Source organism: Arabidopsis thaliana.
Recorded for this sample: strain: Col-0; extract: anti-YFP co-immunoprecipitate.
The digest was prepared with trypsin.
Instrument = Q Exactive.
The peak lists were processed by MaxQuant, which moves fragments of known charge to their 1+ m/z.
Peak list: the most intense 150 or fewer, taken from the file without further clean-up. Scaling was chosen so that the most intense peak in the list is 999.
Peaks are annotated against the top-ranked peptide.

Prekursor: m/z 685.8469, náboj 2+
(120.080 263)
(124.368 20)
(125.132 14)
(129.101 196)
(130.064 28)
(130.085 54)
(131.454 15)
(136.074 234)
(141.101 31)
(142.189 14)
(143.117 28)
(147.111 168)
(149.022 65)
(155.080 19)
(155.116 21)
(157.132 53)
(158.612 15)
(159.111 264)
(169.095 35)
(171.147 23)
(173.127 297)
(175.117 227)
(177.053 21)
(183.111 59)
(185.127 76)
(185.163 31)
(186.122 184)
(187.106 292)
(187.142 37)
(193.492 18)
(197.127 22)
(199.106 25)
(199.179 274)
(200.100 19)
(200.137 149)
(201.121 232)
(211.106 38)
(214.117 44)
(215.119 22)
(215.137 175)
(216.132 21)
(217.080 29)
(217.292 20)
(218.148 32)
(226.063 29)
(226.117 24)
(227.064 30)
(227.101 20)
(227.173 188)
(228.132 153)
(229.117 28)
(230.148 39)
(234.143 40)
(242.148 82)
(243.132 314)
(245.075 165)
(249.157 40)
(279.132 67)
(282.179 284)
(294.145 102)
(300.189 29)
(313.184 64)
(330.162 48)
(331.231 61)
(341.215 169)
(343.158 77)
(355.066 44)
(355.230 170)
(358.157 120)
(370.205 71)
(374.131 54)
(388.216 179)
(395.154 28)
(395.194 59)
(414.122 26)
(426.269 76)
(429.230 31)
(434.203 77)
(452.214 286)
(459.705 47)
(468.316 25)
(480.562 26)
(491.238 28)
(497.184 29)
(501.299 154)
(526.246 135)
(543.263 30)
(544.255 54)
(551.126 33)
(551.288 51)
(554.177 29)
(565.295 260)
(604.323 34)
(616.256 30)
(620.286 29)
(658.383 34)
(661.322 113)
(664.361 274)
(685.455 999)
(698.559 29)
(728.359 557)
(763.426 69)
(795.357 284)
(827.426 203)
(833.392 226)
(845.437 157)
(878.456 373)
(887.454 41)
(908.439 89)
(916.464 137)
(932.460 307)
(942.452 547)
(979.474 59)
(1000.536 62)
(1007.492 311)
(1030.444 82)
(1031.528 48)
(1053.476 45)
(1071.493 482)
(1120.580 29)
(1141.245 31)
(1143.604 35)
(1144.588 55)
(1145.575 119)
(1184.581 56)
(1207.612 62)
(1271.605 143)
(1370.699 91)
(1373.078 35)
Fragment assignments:
147.111  y1 +K
294.145  y2 +M(ox)
395.194  y3 +T
452.214  y4 +G
565.295  y5 +L
728.359  y6 +Y
827.426  y7 +V
942.452  y8 +D
1071.493  y9 +E
1184.581  y10 +L
1271.605  y11 +S
187.106  b2 +VS
300.189  b3 +L
429.230  b4 +E
544.255  b5 +D
129.101  y1-18
130.085  y1-17
230.148  y2-64
388.216  y4-64
434.203  y4-18
501.299  y5-64
664.361  y6-64
763.426  y7-64
878.456  y8-64
1007.492  y9-64
1053.476  y9-18
1120.580  y10-64
1207.612  y11-64
169.095  b2-18
282.179  b3-18
526.246  b5-18
159.111  a2
330.162  int SLE
358.157  int LED
136.074  imm. Y
Top candidate: VSLEDVYLGTM(ox)K (confident, 99%)
PTMs: oxidation on M11
Chemical formula: C60H99N13O21S
Calculated mass: 1369.6799 Da
Error: -0.5 ppm
Share of listed intensity explained: 44%
Measured neutral mass: 1369.679 Da